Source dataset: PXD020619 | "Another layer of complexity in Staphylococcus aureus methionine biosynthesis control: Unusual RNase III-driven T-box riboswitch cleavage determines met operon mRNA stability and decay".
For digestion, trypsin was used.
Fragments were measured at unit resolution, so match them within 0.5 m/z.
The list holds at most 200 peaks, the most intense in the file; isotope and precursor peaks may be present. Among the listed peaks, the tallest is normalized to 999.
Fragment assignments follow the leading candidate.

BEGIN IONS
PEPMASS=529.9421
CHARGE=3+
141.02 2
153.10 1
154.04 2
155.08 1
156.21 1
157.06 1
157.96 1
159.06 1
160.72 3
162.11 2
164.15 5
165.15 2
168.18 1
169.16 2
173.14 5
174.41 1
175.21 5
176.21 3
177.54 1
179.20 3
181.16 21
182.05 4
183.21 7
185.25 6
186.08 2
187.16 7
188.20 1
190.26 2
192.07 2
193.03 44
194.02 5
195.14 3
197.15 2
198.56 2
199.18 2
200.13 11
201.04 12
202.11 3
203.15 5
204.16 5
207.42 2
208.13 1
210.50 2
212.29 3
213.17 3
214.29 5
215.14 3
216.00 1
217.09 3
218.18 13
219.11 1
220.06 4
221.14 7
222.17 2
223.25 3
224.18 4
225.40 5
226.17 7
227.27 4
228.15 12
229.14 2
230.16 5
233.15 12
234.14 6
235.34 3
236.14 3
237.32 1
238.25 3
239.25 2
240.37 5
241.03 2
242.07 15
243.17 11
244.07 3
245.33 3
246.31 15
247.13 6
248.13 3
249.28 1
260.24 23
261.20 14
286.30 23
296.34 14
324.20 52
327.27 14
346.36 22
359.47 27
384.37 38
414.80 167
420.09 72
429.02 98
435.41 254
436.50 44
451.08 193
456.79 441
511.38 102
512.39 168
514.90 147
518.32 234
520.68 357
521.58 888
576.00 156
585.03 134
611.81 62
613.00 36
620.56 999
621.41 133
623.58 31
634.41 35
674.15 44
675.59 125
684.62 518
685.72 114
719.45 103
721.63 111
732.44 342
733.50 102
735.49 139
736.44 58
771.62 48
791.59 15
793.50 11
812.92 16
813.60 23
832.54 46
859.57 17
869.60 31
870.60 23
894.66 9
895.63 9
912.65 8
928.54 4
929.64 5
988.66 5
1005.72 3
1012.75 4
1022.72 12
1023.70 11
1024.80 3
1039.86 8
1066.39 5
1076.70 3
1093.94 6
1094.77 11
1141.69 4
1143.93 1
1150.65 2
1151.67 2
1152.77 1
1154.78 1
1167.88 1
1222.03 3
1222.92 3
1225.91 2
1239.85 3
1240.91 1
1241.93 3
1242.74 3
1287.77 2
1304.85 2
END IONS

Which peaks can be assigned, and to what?
m/z 346.36: y3+
m/z 732.44: y7+
m/z 869.60: y8+
m/z 435.41: y8++
m/z 520.68: y10++
m/z 585.03: y11++
m/z 620.56: y12++
m/z 684.62: y13++
m/z 456.79: y13+++
m/z 719.45: b7+
m/z 429.02: b8++
m/z 286.30: b8+++
m/z 514.90: b10++
m/z 721.63: b14++
m/z 576.00: y11-H2O++
m/z 193.03: a2+
m/z 511.38: y14+++ or y10-H2O++
m/z 675.59: y6+ or y13-H2O++
m/z 733.50: y7+ 13C

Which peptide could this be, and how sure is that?
GYKAEGLHGDITQAK
Probability correct: 99%

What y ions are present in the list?
y3, y7, y8, y10, y11, y12 and y13.

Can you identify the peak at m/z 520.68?
mz=520.68; ion=y10++; description=the last 10 residues (GLHGDITQAK), charge 2+

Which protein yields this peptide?
DEAD-box ATP-dependent RNA helicase CshA (cshA, Q99SH6), residues 264 to 278.

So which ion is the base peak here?
m/z 620.56, ion y12++, the last 12 residues (AEGLHGDITQAK), charge 2+.